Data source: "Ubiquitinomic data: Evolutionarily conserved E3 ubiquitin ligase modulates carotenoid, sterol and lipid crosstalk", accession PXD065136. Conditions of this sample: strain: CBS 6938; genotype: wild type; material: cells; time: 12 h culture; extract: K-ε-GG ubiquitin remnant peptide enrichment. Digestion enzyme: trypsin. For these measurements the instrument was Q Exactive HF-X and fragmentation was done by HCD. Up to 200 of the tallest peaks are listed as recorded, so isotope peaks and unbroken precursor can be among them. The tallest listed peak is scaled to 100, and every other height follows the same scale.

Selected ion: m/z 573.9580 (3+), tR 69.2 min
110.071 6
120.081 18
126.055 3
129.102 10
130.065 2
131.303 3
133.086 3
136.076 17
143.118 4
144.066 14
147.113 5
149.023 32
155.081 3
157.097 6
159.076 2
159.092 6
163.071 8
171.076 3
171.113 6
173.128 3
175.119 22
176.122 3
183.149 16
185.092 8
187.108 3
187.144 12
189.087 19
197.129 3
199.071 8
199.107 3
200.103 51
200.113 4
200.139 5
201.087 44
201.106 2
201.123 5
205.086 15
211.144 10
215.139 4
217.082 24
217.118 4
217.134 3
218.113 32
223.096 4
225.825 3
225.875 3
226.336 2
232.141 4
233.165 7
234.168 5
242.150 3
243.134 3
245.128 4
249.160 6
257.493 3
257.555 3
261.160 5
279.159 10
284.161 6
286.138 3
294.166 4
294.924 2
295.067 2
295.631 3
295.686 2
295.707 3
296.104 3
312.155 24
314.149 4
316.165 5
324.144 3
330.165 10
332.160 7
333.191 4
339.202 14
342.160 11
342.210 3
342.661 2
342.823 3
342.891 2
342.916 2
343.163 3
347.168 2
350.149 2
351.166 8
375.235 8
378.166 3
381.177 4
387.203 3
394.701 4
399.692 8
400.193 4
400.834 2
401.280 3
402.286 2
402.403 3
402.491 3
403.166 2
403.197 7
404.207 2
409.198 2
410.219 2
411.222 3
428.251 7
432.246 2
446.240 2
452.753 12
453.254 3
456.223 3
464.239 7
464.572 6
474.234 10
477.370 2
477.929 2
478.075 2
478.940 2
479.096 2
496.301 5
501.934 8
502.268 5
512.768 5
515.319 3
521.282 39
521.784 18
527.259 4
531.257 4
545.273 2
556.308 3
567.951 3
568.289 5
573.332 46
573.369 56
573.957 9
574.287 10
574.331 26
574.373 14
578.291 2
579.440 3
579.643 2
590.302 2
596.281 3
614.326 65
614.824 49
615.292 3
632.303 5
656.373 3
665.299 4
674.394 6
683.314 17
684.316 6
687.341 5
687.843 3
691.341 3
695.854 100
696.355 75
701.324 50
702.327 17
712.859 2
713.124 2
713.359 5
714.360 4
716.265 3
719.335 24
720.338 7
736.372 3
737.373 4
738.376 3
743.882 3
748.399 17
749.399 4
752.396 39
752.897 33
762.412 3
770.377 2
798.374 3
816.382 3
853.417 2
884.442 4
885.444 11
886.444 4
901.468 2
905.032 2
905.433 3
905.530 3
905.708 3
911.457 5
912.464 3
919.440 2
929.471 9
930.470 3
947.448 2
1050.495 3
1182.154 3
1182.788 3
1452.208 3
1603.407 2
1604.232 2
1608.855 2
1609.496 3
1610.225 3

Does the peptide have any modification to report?
No modification to report.

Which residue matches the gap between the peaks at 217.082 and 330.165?
They sit 113.083 apart, and that matches leucine or isoleucine (L/I) (residue mass 113.084).

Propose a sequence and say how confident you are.
1) DTLYWHRPFETVR [99%]

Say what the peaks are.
{"110.071": "imm H", "120.081": "imm F", "136.076": "imm Y", "159.092": "imm W", "173.128": "int. TV-CO", "175.119": "y1", "176.122": "y1 13C", "187.144": "int. TL-CO", "189.087": "a2", "197.129": "int. TL-H2O", "199.071": "b2-H2O", "201.123": "int. TV", "215.139": "int. TL", "217.082": "b2", "217.134": "int. PF-CO", "245.128": "int. PF", "294.166": "int. HR", "312.155": "b3-H2O", "324.144": "int. WH", "330.165": "b3", "350.149": "int. YW", "375.235": "y3", "378.166": "int. FET", "452.753": "y7^2", "453.254": "y7^2 13C", "464.239": "y10^3", "464.572": "y10^3 13C", "501.934": "y11^3", "502.268": "y11^3 13C", "512.768": "y8-NH3^2", "521.282": "y8^2", "521.784": "y8^2 13C", "567.951": "prec-H2O^3", "568.289": "prec-H2O^3 13C", "573.957": "prec^3", "574.287": "int. PFETV", "614.326": "y9^2", "614.824": "y9^2 13C", "687.341": "y10-NH3^2", "687.843": "y10-NH3^2 13C", "695.854": "y10^2", "696.355": "y10^2 13C", "743.882": "y11-NH3^2", "748.399": "y6", "749.399": "y6 13C", "752.396": "y11^2", "752.897": "y11^2 13C"}